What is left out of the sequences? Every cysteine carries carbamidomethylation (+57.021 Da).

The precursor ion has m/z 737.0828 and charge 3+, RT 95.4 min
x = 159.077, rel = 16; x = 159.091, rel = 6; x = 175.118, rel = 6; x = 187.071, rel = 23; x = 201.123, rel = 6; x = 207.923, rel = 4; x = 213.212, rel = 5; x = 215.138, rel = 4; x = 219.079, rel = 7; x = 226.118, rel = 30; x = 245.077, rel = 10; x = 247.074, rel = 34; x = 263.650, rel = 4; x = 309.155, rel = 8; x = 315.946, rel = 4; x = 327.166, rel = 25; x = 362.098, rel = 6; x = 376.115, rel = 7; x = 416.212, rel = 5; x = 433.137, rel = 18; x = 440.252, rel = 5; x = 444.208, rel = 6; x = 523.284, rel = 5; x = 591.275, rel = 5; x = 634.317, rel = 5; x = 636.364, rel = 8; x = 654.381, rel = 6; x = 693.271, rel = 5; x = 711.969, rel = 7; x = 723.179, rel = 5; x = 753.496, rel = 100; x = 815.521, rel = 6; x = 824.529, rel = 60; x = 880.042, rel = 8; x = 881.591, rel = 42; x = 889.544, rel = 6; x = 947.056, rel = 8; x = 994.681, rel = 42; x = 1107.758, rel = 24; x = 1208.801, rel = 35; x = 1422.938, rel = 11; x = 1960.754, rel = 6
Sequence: ADMDEPQTLTLLKPVLGVLR
P(correct): 0.99
Alternatives: none in contention
Mods: none | Formula: C98H169N25O30S | Matched intensity: 85% | Observed mass: 2208.227 Da
Assigned peaks:
x = 159.077, rel = 16, ann = a2; x = 159.091, rel = 6, ann = ?; x = 175.118, rel = 6, ann = y1; x = 187.071, rel = 23, ann = b2; x = 201.123, rel = 6, ann = ?; x = 207.923, rel = 4, ann = ?; x = 213.212, rel = 5, ann = ?; x = 215.138, rel = 4, ann = int TL; x = 219.079, rel = 7, ann = int DM-CO; x = 226.118, rel = 30, ann = int PQ; x = 245.077, rel = 10, ann = int DE; x = 247.074, rel = 34, ann = int DM; x = 263.650, rel = 4, ann = ?; x = 309.155, rel = 8, ann = int PQT-H2O; x = 315.946, rel = 4, ann = ?; x = 327.166, rel = 25, ann = int PQT; x = 362.098, rel = 6, ann = int DMD; x = 376.115, rel = 7, ann = int MDE; x = 416.212, rel = 5, ann = ?; x = 433.137, rel = 18, ann = b4; x = 440.252, rel = 5, ann = int PQTL; x = 444.208, rel = 6, ann = ?; x = 523.284, rel = 5, ann = ?; x = 591.275, rel = 5, ann = ?; x = 634.317, rel = 5, ann = ?; x = 636.364, rel = 8, ann = ?; x = 654.381, rel = 6, ann = int PQTLTL; x = 693.271, rel = 5, ann = ?; x = 711.969, rel = 7, ann = y13(2+); x = 723.179, rel = 5, ann = ?; x = 753.496, rel = 100, ann = y7; x = 815.521, rel = 6, ann = y15-H2O(2+); x = 824.529, rel = 60, ann = y15(2+); x = 880.042, rel = 8, ann = y16-H2O(2+); x = 881.591, rel = 42, ann = y8; x = 889.544, rel = 6, ann = ?; x = 947.056, rel = 8, ann = ?; x = 994.681, rel = 42, ann = y9; x = 1107.758, rel = 24, ann = y10; x = 1208.801, rel = 35, ann = y11; x = 1422.938, rel = 11, ann = y13; x = 1960.754, rel = 6, ann = ?

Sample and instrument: The specimen is from Homo sapiens. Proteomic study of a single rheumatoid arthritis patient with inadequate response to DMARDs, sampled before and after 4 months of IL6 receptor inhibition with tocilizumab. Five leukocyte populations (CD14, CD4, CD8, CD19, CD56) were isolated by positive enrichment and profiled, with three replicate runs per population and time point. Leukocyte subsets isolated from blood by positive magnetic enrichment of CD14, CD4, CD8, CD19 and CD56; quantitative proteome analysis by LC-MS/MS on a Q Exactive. The data were collected using HCD fragmentation.